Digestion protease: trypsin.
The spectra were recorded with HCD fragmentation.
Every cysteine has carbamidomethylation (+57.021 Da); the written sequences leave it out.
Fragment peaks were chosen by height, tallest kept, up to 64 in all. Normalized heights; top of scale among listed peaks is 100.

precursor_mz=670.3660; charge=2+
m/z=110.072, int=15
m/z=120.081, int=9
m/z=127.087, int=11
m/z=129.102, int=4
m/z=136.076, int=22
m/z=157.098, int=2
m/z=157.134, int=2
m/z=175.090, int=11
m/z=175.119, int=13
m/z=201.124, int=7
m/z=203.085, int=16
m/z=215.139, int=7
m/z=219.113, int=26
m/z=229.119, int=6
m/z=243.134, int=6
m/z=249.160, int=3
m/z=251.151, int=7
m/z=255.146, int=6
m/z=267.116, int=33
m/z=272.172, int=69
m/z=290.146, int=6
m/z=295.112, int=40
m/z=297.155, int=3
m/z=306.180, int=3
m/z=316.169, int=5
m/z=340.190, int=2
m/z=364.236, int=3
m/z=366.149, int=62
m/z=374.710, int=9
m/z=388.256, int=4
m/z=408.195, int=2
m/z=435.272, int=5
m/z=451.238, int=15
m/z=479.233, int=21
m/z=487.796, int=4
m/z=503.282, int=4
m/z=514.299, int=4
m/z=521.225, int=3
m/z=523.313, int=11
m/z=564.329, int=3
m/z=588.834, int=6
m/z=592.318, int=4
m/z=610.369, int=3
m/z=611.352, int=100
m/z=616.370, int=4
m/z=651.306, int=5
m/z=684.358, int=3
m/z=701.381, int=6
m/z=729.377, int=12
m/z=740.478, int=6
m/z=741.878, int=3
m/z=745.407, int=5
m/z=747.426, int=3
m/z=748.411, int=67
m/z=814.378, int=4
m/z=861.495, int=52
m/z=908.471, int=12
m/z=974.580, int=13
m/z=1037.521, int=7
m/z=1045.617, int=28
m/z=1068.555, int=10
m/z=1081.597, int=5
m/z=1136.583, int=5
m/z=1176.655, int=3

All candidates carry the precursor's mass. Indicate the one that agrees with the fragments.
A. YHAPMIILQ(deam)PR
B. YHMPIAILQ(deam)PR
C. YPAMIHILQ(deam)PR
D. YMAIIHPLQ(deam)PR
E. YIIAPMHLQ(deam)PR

YMAIIHPLQ(deam)PR, candidate D.

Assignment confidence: 99%
Ion assignments:
110.072,immonium H
136.076,immonium Y
175.090,MA-CO internal
175.119,y1
203.085,MA internal
215.139,LQ(deam)-CO internal
243.134,LQ(deam) internal
251.151,IH internal
255.146,y2-NH3
267.116,a2
272.172,y2
295.112,b2
306.180,y5 2+
316.169,MAI internal
340.190,PLQ(deam) internal
364.236,IIH internal
366.149,b3
374.710,y6 2+
435.272,AIIH internal
451.238,a4
479.233,b4
487.796,y8 2+
514.299,y4
523.313,y9 2+
588.834,y10 2+
592.318,b5
611.352,y5
701.381,a6
729.377,b6
748.411,y6
861.495,y7
974.580,y8
1045.617,y9
1068.555,b9
1176.655,y10